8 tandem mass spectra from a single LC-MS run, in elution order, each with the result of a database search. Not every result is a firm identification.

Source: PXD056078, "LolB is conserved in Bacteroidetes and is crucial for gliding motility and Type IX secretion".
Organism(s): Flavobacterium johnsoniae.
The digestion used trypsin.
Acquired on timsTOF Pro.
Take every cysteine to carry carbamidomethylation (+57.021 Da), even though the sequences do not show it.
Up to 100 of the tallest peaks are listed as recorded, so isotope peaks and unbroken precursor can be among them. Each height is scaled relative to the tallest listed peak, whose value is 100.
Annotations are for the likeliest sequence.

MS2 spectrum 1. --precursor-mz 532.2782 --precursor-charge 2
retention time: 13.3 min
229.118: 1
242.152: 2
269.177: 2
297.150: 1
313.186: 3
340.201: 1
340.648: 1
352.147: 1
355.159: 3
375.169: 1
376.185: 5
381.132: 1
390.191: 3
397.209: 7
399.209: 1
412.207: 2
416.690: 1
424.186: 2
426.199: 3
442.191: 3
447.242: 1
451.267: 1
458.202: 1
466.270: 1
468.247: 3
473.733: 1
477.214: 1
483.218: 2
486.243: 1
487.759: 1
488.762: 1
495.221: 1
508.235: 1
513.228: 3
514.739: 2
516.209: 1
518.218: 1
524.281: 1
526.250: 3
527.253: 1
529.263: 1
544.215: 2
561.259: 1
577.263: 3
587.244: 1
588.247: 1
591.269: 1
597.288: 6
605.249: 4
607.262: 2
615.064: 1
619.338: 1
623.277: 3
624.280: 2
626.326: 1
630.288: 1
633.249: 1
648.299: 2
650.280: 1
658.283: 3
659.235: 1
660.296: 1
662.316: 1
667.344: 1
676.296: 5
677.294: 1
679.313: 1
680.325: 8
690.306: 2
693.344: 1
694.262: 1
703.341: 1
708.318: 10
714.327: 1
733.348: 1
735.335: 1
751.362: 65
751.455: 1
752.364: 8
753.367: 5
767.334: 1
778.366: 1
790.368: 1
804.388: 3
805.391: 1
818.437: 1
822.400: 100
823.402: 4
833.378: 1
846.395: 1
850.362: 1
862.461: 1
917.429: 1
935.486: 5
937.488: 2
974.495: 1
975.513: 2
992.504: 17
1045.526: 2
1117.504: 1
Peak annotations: 242.152 (b3), 313.186 (b4), 355.159 (internal AT[Dehydrated]AE), 376.185 (y7 2+), 397.209 (y3), 468.247 (y9 2+), 508.235 (y4-H2O), 526.250 (y4), 527.253 (y4 isotope), 597.288 (y5), 662.316 (y6-H2O), 667.344 (b8), 680.325 (y6), 733.348 (y7-H2O), 751.362 (y7), 752.364 (y7 isotope), 753.367 (y7 2nd isotope), 804.388 (y8-H2O), 805.391 (y8-H2O isotope), 822.400 (y8), 823.402 (y8 isotope), 917.429 (b10), 935.486 (y9), 974.495 (y10-H2O), 992.504 (y10)
Peptide candidates:
* AGLAAT[Dehydrated]AESYK (0.90)

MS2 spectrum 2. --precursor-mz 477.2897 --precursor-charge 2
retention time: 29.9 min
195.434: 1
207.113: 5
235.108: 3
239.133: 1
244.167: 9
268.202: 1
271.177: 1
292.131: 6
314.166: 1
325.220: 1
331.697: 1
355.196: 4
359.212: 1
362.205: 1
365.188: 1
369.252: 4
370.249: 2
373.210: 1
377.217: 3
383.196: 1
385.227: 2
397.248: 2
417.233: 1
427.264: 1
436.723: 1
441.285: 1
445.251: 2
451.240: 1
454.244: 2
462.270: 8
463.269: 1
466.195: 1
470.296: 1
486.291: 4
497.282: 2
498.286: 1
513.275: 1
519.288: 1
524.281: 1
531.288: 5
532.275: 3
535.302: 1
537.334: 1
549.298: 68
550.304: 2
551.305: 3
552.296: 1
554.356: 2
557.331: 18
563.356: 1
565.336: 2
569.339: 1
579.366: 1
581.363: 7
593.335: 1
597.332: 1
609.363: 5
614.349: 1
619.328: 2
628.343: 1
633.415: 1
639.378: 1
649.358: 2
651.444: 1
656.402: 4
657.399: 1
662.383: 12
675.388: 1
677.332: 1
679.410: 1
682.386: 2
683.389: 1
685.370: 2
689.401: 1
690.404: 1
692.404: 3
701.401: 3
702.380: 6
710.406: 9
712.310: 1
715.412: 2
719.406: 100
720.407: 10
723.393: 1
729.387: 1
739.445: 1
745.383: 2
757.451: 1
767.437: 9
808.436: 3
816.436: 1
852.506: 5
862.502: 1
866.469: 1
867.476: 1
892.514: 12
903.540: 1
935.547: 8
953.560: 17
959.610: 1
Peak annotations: 244.167 (y2), 355.196 (y3-H2O), 369.252 (a4), 373.210 (y3), 397.248 (b4), 427.264 (y8-NH3 2+), 486.291 (y4), 557.331 (y5), 563.356 (b6-H2O), 581.363 (b6), 639.378 (y6-NH3), 656.402 (y6), 692.404 (b7-H2O), 710.406 (b7), 739.445 (y7-H2O), 757.451 (y7)
Peptide candidates:
* T[Dehydrated]ITVALEPK (0.75)
* TIT[Dehydrated]VALEPK (0.10)
The site of the modification is ambiguous.

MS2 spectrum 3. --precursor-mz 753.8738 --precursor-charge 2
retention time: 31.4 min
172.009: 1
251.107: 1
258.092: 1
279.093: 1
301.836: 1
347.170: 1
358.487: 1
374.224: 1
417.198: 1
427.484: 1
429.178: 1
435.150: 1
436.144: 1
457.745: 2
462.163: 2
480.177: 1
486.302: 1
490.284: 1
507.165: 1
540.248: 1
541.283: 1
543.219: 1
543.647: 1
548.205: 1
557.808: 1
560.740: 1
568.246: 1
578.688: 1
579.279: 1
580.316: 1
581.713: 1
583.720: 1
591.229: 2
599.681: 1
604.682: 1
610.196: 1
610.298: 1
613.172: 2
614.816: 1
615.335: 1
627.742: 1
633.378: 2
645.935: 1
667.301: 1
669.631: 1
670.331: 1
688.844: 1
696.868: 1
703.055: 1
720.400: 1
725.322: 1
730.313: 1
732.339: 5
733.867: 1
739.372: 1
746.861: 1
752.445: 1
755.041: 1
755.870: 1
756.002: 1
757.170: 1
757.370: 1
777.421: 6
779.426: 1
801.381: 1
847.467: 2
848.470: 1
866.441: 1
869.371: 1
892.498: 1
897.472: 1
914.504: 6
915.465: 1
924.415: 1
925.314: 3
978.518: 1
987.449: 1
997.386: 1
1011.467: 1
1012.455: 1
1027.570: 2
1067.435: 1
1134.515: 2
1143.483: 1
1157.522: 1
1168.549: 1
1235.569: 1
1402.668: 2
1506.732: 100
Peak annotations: 251.107 (a2), 279.093 (b2), 429.178 (b8-NH3 2+), 457.745 (y8 2+), 462.163 (b4-H2O), 480.177 (b4), 557.808 (y10 2+), 614.816 (y11 2+), 633.378 (y5), 720.400 (y6), 730.313 (b6), 777.421 (y7), 897.472 (y8-NH3), 987.449 (b9), 1027.570 (y9), 1134.515 (b10), 1235.569 (b11), 1506.732 (parent)
Peptide candidates:
* DYNSIHGSIFTPR (0.90)

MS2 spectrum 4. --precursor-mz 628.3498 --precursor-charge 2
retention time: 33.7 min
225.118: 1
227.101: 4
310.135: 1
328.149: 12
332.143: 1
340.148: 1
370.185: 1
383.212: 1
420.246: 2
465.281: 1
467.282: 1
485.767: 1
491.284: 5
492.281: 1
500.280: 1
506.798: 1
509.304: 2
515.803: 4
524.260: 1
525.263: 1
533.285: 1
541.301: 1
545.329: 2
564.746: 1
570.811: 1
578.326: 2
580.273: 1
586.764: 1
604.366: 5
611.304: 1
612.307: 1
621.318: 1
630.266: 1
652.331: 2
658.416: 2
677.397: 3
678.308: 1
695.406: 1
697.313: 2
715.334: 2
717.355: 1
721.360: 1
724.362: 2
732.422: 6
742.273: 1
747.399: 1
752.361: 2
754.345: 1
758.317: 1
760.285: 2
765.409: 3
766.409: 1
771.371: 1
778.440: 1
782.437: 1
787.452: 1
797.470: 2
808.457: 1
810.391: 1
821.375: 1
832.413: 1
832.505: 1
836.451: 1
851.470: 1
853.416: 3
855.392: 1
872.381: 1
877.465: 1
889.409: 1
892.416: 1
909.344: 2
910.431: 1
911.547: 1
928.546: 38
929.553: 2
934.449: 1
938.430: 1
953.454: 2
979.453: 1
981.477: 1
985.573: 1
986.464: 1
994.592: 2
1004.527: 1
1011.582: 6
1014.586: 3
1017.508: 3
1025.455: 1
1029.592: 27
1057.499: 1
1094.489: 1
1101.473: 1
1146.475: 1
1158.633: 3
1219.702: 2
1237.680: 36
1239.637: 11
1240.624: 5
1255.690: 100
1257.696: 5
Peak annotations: 227.101 (b2), 310.135 (b3-H2O), 328.149 (b3), 420.246 (y4), 491.284 (y5), 509.304 (internal PVQIA), 570.811 (y11-H2O 2+), 604.366 (y6), 652.331 (b6), 732.422 (y7), 747.399 (b7-H2O), 765.409 (b7), 766.409 (b7 isotope), 808.457 (a8), 836.451 (b8), 928.546 (y9), 929.553 (y9 isotope), 1004.527 (b10-H2O), 1011.582 (y10-H2O), 1029.592 (y10), 1158.633 (y11), 1255.690 (parent)
Peptide candidates:
* PETPVQIASVSK (0.99)

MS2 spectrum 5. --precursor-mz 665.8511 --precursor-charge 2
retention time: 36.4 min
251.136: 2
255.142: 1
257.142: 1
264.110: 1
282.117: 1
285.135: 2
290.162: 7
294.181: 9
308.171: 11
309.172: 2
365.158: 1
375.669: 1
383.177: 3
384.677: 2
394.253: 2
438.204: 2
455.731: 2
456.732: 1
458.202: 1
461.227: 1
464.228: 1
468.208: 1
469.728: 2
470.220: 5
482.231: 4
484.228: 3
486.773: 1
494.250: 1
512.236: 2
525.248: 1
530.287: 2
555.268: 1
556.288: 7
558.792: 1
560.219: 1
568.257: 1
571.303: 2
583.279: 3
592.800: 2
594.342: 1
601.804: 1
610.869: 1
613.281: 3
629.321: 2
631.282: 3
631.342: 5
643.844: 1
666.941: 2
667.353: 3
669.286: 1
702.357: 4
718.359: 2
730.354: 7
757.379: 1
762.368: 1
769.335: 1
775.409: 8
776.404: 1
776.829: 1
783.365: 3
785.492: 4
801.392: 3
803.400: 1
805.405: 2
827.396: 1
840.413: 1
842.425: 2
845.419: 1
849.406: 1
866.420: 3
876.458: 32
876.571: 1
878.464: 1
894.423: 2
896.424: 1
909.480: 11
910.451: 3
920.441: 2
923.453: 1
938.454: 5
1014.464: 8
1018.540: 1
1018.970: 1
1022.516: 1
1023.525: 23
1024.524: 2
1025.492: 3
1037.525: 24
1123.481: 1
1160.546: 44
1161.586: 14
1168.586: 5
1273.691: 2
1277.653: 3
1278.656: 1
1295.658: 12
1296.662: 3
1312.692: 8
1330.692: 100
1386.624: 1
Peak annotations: 290.162 (b3-H2O), 294.181 (y2), 308.171 (b3), 309.172 (b3 isotope), 469.728 (b9 2+), 556.288 (b5), 592.800 (b11 2+), 775.409 (y7), 801.392 (b8), 876.458 (y8), 910.451 (a9), 920.441 (b9-H2O), 938.454 (b9), 1023.525 (y9), 1024.524 (y9 isotope), 1037.525 (b10), 1330.692 (parent)
Peptide candidates:
* GIHFTGSTHVFK (0.99)

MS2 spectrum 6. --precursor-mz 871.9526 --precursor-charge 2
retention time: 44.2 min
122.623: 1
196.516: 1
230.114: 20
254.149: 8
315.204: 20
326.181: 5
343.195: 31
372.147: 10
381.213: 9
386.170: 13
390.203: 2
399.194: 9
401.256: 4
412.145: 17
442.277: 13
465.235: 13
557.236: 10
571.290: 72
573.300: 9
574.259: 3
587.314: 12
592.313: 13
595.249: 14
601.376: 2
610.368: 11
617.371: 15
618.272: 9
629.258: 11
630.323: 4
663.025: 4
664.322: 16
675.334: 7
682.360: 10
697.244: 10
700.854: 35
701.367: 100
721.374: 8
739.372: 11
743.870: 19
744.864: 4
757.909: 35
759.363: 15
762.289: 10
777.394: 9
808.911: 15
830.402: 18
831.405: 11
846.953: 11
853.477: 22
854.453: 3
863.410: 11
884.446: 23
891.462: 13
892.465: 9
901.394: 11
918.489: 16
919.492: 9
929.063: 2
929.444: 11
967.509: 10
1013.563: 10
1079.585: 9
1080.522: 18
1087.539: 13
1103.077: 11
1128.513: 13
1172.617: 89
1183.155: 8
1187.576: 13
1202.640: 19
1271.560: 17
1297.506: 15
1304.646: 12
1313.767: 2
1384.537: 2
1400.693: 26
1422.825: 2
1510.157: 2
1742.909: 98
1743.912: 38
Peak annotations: nothing assigned
Peptide candidates: not identified

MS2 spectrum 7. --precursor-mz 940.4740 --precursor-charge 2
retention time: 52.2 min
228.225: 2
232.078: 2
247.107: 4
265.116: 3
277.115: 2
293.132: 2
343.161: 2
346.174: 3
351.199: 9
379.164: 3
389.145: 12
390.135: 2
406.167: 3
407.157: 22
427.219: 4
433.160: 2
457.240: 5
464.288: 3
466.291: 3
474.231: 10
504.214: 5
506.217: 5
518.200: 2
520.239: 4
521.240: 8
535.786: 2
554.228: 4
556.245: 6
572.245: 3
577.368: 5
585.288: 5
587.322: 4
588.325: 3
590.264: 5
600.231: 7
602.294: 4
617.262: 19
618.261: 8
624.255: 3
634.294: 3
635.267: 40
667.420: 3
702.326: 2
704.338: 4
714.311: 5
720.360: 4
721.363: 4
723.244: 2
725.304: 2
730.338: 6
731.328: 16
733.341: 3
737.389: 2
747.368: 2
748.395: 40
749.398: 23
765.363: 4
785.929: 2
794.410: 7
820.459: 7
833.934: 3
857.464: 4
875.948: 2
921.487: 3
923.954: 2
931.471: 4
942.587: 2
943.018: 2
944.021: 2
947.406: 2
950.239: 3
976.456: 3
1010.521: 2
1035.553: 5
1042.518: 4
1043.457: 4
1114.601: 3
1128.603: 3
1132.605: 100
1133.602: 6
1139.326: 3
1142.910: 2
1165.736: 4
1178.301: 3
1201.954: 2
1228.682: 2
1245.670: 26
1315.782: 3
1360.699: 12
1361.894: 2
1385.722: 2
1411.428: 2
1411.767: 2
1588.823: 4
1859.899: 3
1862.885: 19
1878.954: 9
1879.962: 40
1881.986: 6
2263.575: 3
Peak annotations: 351.199 (y3), 379.164 (a3), 389.145 (b3-H2O), 390.135 (b3-NH3), 407.157 (b3), 464.288 (y4), 520.239 (b4), 577.368 (y5), 617.262 (b5-H2O), 618.261 (b5-H2O isotope), 635.267 (b5), 730.338 (b6-H2O), 731.328 (b6-NH3), 737.389 (y14 2+), 820.459 (y8), 921.487 (y9), 931.471 (parent-H2O 2+), 1035.553 (y10), 1043.457 (b9-NH3), 1114.601 (y11-H2O), 1132.605 (y11), 1133.602 (y11 isotope), 1245.670 (y12), 1360.699 (y13), 1588.823 (y15)
Peptide candidates:
* QYN[Deamidated]LDLPNTAGDILFGK (0.95)

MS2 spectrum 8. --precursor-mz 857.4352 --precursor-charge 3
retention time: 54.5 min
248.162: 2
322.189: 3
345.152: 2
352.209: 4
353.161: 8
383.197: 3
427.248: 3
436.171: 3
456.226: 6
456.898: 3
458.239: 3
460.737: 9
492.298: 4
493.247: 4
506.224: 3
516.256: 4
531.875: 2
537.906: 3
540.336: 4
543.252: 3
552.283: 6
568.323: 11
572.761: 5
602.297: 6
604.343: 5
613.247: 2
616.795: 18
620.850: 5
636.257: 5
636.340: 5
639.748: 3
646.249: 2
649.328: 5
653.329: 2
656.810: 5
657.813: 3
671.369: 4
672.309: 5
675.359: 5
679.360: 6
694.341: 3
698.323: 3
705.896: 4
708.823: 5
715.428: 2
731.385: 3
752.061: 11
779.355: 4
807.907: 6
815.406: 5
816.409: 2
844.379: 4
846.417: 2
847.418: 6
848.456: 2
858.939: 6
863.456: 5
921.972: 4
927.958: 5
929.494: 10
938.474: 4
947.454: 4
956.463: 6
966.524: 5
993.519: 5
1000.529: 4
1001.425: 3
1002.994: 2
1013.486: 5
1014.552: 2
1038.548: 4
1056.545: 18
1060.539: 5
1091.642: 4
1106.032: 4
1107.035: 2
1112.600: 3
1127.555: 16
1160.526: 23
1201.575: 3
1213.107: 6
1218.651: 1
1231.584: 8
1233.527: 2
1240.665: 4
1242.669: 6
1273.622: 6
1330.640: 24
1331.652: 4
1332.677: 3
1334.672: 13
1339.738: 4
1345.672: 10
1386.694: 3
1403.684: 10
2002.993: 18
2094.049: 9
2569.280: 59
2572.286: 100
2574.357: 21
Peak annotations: 248.162 (y2), 322.189 (internal ALH), 516.256 (b9 2+), 568.323 (b5), 620.850 (y12 2+), 656.810 (b12-H2O 2+), 705.896 (y14 2+), 731.385 (b6), 815.406 (y7), 816.409 (y7 isotope), 846.417 (b7), 938.474 (b18-NH3 2+), 1013.486 (b9-H2O), 1038.548 (y10-H2O), 1056.545 (y10), 1160.526 (b10), 1231.584 (b11), 1240.665 (y12), 1330.640 (b12), 1331.652 (b12 isotope), 1339.738 (y13), 2002.993 (y19)
Peptide candidates:
* GFLHLYN[Deamidated]GQEAVLAGALHAMDLTK (0.85)